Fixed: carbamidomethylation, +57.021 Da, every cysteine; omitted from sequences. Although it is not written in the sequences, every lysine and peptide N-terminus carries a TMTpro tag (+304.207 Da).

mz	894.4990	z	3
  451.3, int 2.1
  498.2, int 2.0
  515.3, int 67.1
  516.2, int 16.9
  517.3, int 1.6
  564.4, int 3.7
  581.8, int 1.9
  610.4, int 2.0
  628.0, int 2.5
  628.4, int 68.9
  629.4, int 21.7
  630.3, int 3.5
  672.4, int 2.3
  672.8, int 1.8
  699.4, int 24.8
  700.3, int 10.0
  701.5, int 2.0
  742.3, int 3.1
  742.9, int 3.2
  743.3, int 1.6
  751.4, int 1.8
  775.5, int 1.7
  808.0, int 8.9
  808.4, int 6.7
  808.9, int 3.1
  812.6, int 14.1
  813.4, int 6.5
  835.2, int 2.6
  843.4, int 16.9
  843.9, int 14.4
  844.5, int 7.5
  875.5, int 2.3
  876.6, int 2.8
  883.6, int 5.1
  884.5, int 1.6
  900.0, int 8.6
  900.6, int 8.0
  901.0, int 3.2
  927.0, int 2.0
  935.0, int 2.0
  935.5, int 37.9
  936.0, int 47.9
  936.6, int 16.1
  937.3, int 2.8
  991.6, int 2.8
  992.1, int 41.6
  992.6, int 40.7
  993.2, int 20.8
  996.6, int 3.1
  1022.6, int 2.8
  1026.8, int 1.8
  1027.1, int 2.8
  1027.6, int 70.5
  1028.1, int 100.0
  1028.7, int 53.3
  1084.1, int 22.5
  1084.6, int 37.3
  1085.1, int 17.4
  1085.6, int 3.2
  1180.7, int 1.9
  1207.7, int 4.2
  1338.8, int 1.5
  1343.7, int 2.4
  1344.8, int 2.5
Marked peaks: 515.3: y(5); 628.4: y(6); 699.4: y(7); 812.6: y(8); 883.6: y(9); 996.6: y(10); 1338.8: y(14); 875.5: b(6); 1022.6: b(7); 1343.7: b(10); 808.0: b(13)++; 843.4: b(14)++; 900.0: b(15)++; 935.5: b(16)++; 992.1: b(17)++; 1028.1: b(18)++; 1084.6: b(19)++; 516.2: y(5) M+1; 629.4: y(6) M+1; 700.3: y(7) M+1; 813.4: y(8) M+1; 884.5: y(9) M+1; 1344.8: b(10) M+1
Possible sequences:
#1 ALDLGTFTGYSALALALALPADGR (90%)
PTMs: only the fixed ones | Elemental formula: C116[13C]7H198N28[15N]2O36 | Calculated mass: 2680.4761 Da | Precursor error: -0.3 ppm | Matched intensity: 56% | Cleavages seen: 10 of 23 | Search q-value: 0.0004 | Neutral mass: 2680.475 Da

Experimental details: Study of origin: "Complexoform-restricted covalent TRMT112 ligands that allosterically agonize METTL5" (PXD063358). Sample organism: Homo sapiens. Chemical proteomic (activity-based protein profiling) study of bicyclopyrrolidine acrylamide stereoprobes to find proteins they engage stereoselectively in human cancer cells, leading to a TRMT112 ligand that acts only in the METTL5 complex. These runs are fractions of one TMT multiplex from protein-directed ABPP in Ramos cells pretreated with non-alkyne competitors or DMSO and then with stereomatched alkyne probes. Sample details: strain: Ramos; material: cells; extract: streptavidin enrichment of probe-labelled proteins (protein-directed ABPP); method: TMT multiplex, MS3, Orbitrap; multiplexed conditions: DMSO or competitors FWG-1A, FWG-1B, FWG-2A, FWG-2B (50 µM, 3 h) followed by alkyne probes FWG-3A, FWG-3B, FWG-4A, FWG-4B (10 µM, 1 h); fraction: 01. The sample was digested using trypsin. Fragmented by CID. Fragment tolerance: 0.5 m/z.